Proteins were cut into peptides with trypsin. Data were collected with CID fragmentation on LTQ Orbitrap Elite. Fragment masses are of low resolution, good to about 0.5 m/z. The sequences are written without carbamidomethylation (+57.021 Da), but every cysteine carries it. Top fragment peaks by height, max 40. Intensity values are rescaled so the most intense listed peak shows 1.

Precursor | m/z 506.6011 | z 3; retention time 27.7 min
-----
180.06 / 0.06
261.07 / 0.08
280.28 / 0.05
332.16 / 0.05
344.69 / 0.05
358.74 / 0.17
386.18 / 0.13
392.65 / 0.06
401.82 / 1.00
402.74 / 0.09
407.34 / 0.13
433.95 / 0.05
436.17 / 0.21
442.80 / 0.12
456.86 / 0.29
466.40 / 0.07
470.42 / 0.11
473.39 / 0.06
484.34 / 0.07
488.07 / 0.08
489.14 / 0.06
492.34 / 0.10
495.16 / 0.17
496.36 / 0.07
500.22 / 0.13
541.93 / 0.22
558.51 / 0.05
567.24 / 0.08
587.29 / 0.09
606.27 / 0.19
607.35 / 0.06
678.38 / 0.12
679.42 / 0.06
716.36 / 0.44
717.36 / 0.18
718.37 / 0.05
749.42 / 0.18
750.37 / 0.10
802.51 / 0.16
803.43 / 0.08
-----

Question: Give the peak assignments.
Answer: y_3 436.17; y_4 606.27; y_6 802.51; y_6++ 401.82; y_7++ 466.40; y_9++ 558.51; b_5 587.29; b_6 716.36; b_6++ 358.74; b_7++ 407.34; b_8++ 456.86; b_9++ 541.93; y_6-H2O++ 392.65; b_3-NH3 386.18; y_4 M+1 607.35; b_6 M+1 717.36; y_6 M+1 803.43

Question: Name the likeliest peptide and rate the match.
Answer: VRM[+15.9949]LAEPVK[+42.0106]TCR [very high, 99%]